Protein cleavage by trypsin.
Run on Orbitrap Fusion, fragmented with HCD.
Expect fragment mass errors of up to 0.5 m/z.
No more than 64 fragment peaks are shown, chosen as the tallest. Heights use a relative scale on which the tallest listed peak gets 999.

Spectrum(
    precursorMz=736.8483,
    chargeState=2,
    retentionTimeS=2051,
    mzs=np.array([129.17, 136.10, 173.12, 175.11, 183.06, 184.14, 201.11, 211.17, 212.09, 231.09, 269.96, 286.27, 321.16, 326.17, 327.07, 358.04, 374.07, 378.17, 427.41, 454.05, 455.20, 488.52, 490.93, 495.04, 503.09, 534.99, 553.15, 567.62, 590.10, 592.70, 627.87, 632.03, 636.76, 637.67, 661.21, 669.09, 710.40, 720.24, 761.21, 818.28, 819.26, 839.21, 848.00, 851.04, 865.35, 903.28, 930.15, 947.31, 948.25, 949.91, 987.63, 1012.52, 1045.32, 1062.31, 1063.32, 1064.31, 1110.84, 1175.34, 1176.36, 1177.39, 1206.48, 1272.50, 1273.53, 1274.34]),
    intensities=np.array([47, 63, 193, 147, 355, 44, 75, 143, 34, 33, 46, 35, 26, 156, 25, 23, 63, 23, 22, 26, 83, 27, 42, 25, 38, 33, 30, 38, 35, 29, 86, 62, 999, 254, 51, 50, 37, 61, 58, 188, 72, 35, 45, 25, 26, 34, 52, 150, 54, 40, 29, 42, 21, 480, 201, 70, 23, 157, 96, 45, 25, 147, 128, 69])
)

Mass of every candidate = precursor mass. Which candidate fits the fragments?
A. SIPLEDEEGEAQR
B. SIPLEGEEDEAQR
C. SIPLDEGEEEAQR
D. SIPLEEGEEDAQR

Option C.

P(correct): 99%
Peak assignments: y1 +R = 175.11, y3 +AQ = 374.07, y4 +E = 503.09, y5 +E = 632.03, y6 +E = 761.21, y7 +G = 818.28, y8 +E = 947.31, y9 +D = 1062.31, y10 +L = 1175.34, y11 +P = 1272.50, y11(2+) = 636.76, b2 +SI = 201.11, y9-NH3 = 1045.32, y11-H2O(2+) = 627.87, b2-H2O = 183.06, a2 = 173.12, a3 = 269.96, y7 iso1 = 819.26, y8 iso1 = 948.25, y9 iso1 = 1063.32, y10 iso1 = 1176.36, y11 iso1 = 1273.53